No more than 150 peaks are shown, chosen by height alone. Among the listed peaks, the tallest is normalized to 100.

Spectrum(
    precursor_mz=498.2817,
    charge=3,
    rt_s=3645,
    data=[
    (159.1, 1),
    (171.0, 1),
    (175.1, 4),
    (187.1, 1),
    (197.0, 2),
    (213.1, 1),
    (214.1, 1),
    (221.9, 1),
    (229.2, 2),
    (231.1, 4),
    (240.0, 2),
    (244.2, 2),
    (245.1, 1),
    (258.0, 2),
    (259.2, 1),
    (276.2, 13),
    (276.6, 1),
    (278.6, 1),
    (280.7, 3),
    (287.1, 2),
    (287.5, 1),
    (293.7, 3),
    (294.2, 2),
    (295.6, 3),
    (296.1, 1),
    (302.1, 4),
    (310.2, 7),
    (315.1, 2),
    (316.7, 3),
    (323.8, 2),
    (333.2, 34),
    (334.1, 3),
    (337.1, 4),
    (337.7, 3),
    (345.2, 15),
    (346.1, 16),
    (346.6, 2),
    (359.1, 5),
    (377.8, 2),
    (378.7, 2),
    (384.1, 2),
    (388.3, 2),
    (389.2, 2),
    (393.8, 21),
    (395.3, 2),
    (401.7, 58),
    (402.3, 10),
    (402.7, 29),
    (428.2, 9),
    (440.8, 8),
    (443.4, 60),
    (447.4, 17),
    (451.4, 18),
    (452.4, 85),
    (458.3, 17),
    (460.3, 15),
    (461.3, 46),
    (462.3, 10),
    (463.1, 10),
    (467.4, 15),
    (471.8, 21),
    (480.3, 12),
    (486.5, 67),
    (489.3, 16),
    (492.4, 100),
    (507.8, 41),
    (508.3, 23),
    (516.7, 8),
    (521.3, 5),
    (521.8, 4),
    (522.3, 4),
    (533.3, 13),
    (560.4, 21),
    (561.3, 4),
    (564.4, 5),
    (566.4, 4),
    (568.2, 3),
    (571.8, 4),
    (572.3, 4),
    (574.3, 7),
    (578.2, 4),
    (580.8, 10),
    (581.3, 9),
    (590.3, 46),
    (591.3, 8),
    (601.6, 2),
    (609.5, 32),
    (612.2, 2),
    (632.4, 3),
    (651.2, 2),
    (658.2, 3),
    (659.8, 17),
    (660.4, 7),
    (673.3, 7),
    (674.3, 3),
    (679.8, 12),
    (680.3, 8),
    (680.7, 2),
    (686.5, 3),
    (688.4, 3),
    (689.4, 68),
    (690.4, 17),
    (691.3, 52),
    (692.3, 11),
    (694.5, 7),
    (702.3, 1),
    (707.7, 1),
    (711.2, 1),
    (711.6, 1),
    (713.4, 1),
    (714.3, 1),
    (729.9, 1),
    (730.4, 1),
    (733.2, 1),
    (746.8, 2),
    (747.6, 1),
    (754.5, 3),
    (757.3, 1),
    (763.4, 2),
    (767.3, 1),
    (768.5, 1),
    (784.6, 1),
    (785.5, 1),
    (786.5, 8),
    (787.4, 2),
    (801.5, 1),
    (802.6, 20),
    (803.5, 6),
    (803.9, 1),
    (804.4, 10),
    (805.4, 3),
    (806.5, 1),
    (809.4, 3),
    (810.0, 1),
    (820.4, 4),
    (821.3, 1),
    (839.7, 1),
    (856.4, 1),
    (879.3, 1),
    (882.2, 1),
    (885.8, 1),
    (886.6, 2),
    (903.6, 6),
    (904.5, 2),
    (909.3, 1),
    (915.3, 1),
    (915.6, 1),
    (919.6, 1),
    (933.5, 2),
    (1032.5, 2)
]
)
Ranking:
1. [TMTpro]-AALELTEQGTR 99%
Modifications: a TMTpro tag on the N-terminus; Formula: C57[13C]7H110N16[15N]2O22; Error: +1.0 ppm; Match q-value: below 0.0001; Organism: Streptomyces formicae; Order taken from the database: A1-A2
Interpreted peaks: prec-18^3+ 492.4; b(6)^2+ 452.4; b(4) 689.4; b(6)-18^2+ 443.4; b(5)^2+ 401.7; y(6) 691.3; y(5) 590.3; y(4) 461.3; b(7)-18^2+ 507.8; y(3) 333.2; b(9)^2+ 609.5; b(3) 560.4; b(5) 802.6; b(10)^2+ 659.8; b(4) isotope 690.4; y(8)-18^2+ 458.3; b(2) 447.4; y(6)^2+ 346.1; y(8)^2+ 467.4; y(2) 276.2; y(6) isotope 692.3; b(8)^2+ 580.8; y(7) 804.4; y(4) isotope 462.3; y(5) isotope 591.3; b(6) 903.6; b(5) isotope 803.5; y(1) 175.1; b(3) isotope 561.3; y(7) isotope 805.4; b(6) isotope 904.5

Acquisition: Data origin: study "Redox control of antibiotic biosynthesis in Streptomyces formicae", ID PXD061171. The sample was prepared from Streptomyces formicae. Recorded for this sample: material: whole-cell biomass; medium: SFM agar; time: 5 days growth. Digestion enzyme: trypsin. Recorded with CID fragmentation (instrument: Orbitrap Eclipse). Fragment masses are of low resolution, good to about 0.5 m/z.